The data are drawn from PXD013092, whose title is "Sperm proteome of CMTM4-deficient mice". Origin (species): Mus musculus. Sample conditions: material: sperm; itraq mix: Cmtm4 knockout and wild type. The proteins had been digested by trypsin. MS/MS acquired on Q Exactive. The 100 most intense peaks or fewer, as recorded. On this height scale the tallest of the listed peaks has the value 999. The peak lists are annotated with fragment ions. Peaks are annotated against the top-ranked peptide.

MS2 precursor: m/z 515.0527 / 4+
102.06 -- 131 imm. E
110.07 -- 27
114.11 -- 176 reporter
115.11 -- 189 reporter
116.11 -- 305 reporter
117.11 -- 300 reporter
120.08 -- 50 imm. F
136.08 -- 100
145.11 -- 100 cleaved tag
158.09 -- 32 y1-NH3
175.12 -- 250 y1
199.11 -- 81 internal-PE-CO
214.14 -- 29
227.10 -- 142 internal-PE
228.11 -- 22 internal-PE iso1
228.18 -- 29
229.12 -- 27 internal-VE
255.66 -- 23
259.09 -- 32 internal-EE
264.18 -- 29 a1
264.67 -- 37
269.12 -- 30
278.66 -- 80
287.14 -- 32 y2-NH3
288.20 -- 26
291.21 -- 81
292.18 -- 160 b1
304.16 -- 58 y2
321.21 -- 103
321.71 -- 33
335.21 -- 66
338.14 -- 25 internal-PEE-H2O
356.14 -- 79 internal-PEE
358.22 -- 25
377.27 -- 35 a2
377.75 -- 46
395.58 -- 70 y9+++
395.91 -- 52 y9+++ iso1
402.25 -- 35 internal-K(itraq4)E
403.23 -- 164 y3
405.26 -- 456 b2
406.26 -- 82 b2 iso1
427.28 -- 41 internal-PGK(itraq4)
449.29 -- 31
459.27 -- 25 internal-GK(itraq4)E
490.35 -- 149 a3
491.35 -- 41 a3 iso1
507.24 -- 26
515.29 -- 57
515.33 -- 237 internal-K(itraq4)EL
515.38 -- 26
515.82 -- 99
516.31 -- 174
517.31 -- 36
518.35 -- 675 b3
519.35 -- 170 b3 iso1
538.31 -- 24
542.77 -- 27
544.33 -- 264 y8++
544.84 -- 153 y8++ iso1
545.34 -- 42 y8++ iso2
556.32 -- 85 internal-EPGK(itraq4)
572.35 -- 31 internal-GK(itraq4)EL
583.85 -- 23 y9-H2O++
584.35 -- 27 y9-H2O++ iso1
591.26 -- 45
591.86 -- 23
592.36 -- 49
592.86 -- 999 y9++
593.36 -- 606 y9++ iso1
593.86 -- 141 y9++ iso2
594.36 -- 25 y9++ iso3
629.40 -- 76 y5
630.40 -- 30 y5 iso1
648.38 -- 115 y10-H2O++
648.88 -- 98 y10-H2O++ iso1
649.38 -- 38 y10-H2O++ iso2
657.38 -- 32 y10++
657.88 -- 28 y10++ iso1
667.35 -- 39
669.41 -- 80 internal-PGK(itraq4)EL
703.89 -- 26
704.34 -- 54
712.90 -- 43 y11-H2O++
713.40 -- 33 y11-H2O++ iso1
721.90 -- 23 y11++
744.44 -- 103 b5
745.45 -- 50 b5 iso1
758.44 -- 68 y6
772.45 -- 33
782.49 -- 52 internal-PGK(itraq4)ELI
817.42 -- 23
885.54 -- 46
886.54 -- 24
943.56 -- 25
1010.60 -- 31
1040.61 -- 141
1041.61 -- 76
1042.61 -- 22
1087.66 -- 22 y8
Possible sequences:
1. (itraq4)-FLLPEEPGK(itraq4)ELIVER | 99%
Formula: C90[13C]6H157N21[15N]2O26; Theoretical neutral mass: 2056.1812 Da; Precursor mass error: +0.2 ppm; Explained intensity: 80%; Cleavages seen: 12 of 14; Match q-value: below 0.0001; Protein: Equatorin (Eqtn, Q9D9V2); Observed mass: 2056.182 Da; Stretches of unproven order: G8-K9